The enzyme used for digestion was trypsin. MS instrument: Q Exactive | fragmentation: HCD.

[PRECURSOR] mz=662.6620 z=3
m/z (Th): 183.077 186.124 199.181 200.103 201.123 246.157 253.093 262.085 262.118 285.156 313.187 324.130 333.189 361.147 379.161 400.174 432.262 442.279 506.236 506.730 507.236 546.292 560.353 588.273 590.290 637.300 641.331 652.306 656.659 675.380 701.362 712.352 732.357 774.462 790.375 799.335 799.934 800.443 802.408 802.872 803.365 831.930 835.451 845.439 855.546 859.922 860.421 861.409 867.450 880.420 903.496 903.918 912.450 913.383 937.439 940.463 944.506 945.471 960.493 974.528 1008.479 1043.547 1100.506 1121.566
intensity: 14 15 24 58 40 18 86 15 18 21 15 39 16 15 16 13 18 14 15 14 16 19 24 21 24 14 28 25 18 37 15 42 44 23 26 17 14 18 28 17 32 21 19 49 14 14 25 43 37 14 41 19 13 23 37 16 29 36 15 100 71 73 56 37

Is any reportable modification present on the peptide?
Yes, it bears oxidation on M7.

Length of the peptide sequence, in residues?
The peptide has 18 residues.

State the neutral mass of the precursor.
1984.964 Da, the result of (m/z minus 1.00728) times 3.

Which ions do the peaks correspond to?
974.53 is y9, 253.09 is b2, 903.50 is y8, 324.13 is b3, 867.45 is y16²⁺, 675.38 is y6, 641.33 is precursor-CH4SO³⁺, 652.31 is b6, 560.35 is y5, 913.38 is b8, 831.93 is y15²⁺, 285.16 is int NVA, 835.45 is y16-CH4SO²⁺, 800.44 is y15-CH4SO²⁺ 13C, 656.66 is precursor-H2O³⁺, 432.26 is y4, 799.34 is b7, 333.19 is y3, 507.24 is b9²⁺ 13C, 506.24 is b5-H2O, 506.73 is b9²⁺, 799.93 is y15-CH4SO²⁺, 400.17 is b7²⁺

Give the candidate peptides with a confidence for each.
DHASIQM[Oxidation]NVAEVDKVTGR - almost certain, 99%